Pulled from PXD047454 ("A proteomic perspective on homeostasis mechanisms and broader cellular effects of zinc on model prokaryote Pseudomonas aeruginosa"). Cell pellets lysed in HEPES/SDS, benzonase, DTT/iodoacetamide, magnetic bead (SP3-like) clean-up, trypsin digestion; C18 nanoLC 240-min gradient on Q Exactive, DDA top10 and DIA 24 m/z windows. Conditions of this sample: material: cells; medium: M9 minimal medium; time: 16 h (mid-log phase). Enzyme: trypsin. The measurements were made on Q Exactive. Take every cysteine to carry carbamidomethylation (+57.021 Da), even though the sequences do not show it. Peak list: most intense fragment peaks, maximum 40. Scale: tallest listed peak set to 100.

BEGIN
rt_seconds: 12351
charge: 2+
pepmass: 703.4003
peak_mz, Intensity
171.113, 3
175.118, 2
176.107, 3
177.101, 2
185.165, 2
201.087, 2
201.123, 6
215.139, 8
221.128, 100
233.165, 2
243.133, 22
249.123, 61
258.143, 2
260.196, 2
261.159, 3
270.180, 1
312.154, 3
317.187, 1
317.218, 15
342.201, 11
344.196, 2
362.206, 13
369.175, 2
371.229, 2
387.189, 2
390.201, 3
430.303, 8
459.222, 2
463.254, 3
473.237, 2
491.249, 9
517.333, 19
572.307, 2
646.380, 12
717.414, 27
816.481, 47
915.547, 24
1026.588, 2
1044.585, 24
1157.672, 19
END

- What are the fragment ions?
  int(VA) = 171.113, int(AE) = 201.087, int(SL) = 201.123, int(LE-28) = 215.139, a2 = 221.128, int(FL-28) = 233.165, int(LE) = 243.133, b2 = 249.123, int(SLG) = 258.143, y2 = 260.196, int(FL) = 261.159, int(VVA) = 270.180, y3 = 317.218, int(LEV) = 342.201, b3-18 = 344.196, b3 = 362.206, int(SLGL) = 371.229, int(VAES) = 387.189, int(FLE) = 390.201, y4 = 430.303, a4 = 463.254, b4-18 = 473.237, b4 = 491.249, y5 = 517.333, b5-18 = 572.307, y6 = 646.380, y7 = 717.414, y8 = 816.481, y9 = 915.547, y10-18 = 1026.588, y10 = 1044.585, y11 = 1157.672

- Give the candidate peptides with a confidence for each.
  TFLEVVAESLGLK (confidence 99%)